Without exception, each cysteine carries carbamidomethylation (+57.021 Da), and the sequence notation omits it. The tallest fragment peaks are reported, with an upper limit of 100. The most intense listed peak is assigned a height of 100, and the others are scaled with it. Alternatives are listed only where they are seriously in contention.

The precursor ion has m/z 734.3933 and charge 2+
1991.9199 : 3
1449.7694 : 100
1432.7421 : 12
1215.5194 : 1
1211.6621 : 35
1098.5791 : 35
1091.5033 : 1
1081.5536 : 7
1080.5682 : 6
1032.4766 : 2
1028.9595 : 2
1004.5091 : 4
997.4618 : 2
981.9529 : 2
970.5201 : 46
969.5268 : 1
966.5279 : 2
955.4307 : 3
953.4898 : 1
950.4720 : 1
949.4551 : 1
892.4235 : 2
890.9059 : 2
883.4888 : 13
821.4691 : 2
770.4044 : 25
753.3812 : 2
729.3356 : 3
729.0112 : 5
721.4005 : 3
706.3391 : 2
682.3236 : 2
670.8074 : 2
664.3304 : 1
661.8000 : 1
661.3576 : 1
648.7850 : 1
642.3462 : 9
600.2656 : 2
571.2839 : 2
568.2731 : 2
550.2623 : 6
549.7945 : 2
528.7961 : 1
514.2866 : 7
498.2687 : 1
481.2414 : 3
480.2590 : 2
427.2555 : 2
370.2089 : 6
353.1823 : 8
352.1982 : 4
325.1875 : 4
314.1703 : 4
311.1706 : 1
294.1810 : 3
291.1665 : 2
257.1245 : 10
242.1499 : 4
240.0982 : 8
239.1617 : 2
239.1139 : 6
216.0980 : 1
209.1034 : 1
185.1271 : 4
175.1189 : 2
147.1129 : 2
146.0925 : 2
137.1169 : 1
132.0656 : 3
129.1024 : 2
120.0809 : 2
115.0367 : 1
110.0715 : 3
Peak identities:
ion	m/z
y1	185.1271
y2	314.1703
y3	427.2555
y4	514.2866
y5	642.3462
y6	770.4044
y7	883.4888
y8	970.5201
y9	1098.5791
y9²⁺	549.7945
y10	1211.6621
b2	257.1245
b3	370.2089
b4	498.2687
y6-NH3	753.3812
y8-NH3	953.4898
y9-H2O	1080.5682
y9-NH3	1081.5536
y11-H2O²⁺	661.3576
b2-H2O	239.1139
b2-NH3	240.0982
b3-H2O	352.1982
b3-NH3	353.1823
b4-H2O	480.2590
b4-NH3	481.2414
b5-NH3	568.2731
int(QS)	216.0980
int(QI)	242.1499
Peptide call: QQIQSIQQSIER[+10.0083]
Reliability: firm
Competing matches: -
Modified residues: a heavy SILAC label on R12; Theoretical neutral mass: 1466.7717 Da; Matched intensity: 55%; Bonds covered: 10 of 11; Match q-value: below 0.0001; From protein: NHP2-like protein 1 (SNU13, P55769); Species: Homo sapiens; Observed mass: 1466.772 Da; Stretches of unproven order: none

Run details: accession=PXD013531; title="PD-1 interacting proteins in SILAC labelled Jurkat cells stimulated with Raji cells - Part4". The sample was obtained from Homo sapiens. Recorded for this sample: strain: Jurkat T cells with heavy-labelled Raji B cells; material: PD-1-OST affinity-purified complexes from cell lysate; extract: Strep-Tactin affinity purification. The digestion used trypsin. The measurements were made on Orbitrap Fusion Lumos. Peaks come from MaxQuant's processed lists, in which most multiply charged fragments are given as 1+.